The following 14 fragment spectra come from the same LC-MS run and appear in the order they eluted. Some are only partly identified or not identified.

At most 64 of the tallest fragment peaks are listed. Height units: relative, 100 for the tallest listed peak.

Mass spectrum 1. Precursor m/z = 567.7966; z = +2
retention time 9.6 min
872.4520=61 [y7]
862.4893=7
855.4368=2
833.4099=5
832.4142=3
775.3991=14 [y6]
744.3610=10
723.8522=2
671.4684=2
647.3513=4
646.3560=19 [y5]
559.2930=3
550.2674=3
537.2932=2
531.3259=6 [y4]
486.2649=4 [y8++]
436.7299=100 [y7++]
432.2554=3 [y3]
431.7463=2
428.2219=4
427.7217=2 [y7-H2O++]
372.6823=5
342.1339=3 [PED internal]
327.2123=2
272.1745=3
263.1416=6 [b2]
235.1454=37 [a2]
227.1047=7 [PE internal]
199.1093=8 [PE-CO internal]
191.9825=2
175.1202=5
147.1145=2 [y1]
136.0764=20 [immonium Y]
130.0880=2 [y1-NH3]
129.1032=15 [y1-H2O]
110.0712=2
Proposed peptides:
- YVPEDVERK (prob. 0.99)

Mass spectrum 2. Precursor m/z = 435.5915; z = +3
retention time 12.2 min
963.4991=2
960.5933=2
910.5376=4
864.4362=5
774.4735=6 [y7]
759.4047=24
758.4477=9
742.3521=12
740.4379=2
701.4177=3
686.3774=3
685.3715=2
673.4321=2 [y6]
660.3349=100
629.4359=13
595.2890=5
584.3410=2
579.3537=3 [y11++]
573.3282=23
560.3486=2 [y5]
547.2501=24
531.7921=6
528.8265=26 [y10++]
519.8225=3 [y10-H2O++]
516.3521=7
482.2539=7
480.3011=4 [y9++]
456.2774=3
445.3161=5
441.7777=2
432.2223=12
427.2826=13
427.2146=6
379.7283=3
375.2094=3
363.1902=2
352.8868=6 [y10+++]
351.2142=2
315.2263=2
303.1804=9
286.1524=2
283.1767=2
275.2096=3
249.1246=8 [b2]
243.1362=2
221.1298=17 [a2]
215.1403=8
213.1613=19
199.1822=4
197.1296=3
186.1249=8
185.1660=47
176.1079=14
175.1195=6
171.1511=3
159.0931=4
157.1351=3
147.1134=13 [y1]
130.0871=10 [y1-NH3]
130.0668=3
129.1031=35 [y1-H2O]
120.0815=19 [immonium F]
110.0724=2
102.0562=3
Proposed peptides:
- FTPGKTLKDAVK (prob. 0.98)

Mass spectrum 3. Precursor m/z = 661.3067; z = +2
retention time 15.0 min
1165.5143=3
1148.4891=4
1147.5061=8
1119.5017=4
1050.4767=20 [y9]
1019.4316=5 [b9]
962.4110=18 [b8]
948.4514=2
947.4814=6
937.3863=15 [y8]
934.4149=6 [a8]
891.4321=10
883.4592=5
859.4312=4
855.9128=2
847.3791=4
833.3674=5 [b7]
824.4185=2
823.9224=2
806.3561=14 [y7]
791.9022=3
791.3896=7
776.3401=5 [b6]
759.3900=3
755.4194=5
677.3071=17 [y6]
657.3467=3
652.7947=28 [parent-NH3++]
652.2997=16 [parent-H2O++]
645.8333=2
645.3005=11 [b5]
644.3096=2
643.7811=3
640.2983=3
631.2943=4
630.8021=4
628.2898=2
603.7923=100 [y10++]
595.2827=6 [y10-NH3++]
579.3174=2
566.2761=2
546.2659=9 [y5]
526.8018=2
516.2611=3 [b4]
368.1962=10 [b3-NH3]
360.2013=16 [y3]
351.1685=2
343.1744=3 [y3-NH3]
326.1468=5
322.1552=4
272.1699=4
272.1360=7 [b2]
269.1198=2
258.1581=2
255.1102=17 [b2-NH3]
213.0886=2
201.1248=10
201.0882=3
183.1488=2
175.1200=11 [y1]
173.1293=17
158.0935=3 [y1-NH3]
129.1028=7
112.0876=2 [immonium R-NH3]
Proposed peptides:
- DRLMEMGEGQR (prob. 0.99)

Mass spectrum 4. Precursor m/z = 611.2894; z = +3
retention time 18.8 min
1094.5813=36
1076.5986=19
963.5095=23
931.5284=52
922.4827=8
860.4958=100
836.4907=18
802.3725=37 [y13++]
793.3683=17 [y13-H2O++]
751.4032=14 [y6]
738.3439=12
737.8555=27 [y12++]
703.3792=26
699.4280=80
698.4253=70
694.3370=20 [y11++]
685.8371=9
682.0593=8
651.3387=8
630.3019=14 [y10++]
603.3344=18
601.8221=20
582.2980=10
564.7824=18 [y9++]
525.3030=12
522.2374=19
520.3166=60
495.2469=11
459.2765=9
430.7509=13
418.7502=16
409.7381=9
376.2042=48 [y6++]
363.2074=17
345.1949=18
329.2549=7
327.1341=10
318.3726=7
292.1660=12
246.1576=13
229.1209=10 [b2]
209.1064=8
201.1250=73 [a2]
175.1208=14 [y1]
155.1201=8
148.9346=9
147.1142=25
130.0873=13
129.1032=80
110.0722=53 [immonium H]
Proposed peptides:
- DIESQMYVDPADRHR (prob. 0.99)
Probably co-isolated: KYAPSGVPYLK [z=2] - y1 147.1142, b2 292.1660, b3 363.2074, y4 520.3166, b7 703.3792, y8 860.4958, y9 931.5284

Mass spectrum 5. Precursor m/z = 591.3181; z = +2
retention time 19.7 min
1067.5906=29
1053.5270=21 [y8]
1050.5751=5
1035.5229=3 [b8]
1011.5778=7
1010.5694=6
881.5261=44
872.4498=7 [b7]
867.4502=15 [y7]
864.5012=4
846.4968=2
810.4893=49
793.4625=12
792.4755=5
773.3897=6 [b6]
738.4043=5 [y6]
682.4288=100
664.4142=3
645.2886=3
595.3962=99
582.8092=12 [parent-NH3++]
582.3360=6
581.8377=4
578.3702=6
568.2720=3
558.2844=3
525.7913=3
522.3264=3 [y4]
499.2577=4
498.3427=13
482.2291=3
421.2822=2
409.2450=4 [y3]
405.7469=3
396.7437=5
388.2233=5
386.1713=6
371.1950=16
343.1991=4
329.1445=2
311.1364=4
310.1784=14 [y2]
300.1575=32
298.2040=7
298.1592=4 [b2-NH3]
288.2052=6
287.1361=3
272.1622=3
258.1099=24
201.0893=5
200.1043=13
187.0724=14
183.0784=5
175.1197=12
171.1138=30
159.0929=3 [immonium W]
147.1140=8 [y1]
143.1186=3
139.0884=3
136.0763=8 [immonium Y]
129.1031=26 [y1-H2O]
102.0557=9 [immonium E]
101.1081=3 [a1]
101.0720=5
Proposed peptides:
- KWESELVYK (prob. 0.99)
Probably co-isolated: IGEAQSPPLIR [z=2] - b2 171.1138, y1 175.1197, y2 288.2052, b3 300.1575, b4 371.1950, y4 498.3427, y5 595.3962, y6 682.4288, y7 810.4893, y8 881.5261, y9 1010.5694, y10 1067.5906

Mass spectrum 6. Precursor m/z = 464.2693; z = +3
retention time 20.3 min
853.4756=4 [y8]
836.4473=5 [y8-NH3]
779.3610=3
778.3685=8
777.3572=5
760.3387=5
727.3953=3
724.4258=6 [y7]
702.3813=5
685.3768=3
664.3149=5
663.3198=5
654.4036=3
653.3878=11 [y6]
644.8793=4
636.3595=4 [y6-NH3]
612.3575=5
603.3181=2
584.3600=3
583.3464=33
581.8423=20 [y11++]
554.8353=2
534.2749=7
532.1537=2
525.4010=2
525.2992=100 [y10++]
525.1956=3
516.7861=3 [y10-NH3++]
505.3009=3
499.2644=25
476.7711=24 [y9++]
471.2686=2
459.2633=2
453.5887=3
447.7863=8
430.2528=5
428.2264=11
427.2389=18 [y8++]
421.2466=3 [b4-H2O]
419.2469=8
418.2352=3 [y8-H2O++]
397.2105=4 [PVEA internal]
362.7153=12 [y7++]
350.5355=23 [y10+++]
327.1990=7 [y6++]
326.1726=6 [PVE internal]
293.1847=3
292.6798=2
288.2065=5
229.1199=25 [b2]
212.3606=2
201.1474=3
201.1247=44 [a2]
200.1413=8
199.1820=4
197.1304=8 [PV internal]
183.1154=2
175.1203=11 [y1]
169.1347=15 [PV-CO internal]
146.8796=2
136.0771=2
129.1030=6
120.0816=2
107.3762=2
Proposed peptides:
- DILPVEAPAGRPR (prob. 0.99)
Probably co-isolated: GRVDAINEDMLR [z=3] - y2 288.2065, y3 419.2469, b4 428.2264, b5 499.2644, y4 534.2749, y5 663.3198, y6 777.3572

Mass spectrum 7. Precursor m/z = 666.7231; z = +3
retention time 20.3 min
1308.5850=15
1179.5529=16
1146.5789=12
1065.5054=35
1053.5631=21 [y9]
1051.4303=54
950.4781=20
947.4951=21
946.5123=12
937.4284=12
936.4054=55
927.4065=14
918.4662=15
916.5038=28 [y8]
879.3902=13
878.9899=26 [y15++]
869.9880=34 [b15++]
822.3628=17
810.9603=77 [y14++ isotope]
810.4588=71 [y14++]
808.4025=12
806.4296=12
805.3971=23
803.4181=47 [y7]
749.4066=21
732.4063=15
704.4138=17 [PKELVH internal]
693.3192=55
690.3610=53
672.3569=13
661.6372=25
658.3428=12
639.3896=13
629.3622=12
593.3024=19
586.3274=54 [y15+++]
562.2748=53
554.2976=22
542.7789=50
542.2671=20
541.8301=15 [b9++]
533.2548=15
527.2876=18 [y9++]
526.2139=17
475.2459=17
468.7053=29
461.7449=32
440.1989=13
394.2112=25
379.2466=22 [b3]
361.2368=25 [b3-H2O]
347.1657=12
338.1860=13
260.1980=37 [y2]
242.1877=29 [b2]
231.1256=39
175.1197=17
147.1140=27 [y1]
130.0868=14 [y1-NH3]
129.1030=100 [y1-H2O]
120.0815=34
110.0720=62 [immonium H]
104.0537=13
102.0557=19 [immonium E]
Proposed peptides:
- IKHPKELVHLGDELELK (prob. 0.90)
Probably co-isolated: FGIRESPYDGGEMSHYR [z=3] - y1 175.1197, y2 338.1860, y3 475.2459, y4 562.2748, b6 690.3610, y5 693.3192, y6 822.3628, y8 936.4054, b8 950.4781, y9 1051.4303, b9 1065.5054, b11 1179.5529, b12 1308.5850

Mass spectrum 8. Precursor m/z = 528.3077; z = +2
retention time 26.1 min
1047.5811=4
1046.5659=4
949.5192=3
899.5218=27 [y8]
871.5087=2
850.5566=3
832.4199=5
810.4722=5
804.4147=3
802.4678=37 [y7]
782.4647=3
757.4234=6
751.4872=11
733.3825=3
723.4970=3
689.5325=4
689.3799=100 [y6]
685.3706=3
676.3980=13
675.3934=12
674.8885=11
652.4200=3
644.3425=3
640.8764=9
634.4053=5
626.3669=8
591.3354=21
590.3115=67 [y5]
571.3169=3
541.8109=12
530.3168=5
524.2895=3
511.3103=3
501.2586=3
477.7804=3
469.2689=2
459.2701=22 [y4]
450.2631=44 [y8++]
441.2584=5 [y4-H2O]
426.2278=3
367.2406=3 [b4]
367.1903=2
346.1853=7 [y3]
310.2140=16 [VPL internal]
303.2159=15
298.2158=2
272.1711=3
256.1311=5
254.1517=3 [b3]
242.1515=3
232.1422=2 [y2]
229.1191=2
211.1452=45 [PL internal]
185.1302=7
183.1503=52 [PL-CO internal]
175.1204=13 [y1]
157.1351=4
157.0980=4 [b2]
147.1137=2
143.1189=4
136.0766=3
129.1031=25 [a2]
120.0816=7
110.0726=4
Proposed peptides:
- GVPLVMINGR (prob. 0.99)
Probably co-isolated: LRPALTVVAPGTLPPQIRPIEDKR [z=5] - y2 303.2159, b6 652.4200, b7 751.4872, y6 757.4234, b8 850.5566

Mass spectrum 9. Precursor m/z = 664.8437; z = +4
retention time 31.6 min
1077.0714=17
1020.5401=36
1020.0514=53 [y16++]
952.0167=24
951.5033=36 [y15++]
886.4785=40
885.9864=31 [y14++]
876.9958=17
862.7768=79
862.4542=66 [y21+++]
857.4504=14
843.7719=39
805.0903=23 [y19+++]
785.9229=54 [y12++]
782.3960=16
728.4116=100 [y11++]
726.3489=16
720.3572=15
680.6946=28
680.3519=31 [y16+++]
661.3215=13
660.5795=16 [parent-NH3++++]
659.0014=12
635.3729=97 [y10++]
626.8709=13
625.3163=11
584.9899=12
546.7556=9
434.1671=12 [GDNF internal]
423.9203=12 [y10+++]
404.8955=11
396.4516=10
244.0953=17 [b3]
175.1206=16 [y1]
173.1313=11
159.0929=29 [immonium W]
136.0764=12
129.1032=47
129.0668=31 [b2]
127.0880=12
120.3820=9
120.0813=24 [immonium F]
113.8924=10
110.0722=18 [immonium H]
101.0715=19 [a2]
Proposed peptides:
- AGDNFIHMTVDWPTRLELEQKR (prob. 0.90)

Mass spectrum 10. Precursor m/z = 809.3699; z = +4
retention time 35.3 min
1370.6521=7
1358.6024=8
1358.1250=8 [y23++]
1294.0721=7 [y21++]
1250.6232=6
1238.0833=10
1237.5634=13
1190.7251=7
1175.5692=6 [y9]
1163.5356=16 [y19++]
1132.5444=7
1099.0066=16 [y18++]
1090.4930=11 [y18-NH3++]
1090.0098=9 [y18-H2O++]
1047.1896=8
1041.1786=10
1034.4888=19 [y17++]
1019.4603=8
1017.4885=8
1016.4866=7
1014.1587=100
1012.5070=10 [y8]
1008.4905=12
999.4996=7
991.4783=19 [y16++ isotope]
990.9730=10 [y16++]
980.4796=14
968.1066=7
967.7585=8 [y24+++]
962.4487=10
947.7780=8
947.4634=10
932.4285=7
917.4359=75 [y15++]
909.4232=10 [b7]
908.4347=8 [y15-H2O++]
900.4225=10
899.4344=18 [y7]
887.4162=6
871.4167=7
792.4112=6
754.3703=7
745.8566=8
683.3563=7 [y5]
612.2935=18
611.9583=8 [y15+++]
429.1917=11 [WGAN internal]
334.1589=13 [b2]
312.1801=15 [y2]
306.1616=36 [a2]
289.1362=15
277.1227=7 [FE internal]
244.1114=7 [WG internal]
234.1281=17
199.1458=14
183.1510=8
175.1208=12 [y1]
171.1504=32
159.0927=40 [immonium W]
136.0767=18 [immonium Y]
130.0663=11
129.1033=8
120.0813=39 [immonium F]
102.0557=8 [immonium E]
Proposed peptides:
- WFWGANFEESFPTEHGHYLSEEIEHR (prob. 0.99)

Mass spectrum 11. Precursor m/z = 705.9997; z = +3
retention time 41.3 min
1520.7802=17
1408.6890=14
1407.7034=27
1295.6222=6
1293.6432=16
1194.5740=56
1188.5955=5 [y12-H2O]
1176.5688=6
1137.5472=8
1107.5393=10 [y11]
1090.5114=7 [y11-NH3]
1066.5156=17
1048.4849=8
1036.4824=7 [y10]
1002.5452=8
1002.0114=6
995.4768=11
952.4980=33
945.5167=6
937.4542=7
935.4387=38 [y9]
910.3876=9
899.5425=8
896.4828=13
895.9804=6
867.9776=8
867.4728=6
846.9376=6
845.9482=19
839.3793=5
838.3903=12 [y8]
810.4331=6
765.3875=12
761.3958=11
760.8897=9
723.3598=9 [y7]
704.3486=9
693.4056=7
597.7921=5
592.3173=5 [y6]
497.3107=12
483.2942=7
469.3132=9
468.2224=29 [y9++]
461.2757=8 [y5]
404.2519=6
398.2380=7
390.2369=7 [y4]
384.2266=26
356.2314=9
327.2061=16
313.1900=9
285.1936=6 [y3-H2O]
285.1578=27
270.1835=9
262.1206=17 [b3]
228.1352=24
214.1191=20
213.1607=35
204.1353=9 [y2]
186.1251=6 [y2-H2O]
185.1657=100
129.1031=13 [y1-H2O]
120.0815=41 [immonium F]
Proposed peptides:
- GGFLDFDSAVATPDMMASVGK (prob. 0.99)
Probably co-isolated: IVGGVAVINVGAATETEMKEK [z=3] - b2 213.1607, b3 270.1835, b4 327.2061, y3 404.2519, b6 497.3107, y6 765.3875, y8 995.4768, y9 1066.5156, y10 1137.5472, y11 1194.5740, y12 1293.6432, y14 1520.7802

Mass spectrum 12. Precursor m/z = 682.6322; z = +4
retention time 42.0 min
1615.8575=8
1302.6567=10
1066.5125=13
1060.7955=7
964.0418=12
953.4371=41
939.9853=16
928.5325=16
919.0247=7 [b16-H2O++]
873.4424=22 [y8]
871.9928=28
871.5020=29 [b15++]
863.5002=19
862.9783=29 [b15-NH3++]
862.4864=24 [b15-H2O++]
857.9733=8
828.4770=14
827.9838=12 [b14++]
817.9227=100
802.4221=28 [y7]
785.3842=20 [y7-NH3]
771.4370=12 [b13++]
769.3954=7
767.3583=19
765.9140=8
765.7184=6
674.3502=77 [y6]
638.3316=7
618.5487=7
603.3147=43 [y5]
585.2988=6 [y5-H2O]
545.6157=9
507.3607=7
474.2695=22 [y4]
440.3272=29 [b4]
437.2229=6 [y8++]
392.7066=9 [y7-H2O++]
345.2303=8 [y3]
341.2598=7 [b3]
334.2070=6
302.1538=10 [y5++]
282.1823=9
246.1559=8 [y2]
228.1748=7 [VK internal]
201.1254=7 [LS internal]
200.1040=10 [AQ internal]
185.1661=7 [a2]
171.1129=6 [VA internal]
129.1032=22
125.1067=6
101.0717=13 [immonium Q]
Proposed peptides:
- LVKVPDEIAYRWALSLAQAEEVAR (prob. 0.90)

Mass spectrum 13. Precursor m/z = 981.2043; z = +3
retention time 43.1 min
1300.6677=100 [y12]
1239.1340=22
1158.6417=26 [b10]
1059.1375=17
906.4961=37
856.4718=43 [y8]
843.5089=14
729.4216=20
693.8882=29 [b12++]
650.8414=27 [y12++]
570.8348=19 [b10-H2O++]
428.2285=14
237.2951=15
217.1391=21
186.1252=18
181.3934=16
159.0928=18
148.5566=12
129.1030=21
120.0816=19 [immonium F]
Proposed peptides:
- LLTRPEVTTFLDAAIPEAFPQAQGSLR (prob. 0.60)

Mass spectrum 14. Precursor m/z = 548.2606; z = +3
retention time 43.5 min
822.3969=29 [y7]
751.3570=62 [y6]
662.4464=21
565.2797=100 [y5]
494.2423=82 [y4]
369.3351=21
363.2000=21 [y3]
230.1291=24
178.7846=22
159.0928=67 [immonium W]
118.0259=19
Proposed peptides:
- ASSFDEAIAWAMSTR (prob. 0.90)

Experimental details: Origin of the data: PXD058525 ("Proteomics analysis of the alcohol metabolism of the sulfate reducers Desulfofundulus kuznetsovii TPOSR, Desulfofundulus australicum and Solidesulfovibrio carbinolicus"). Digestion enzyme: trypsin. Acquisition: HCD on Orbitrap Exploris 480.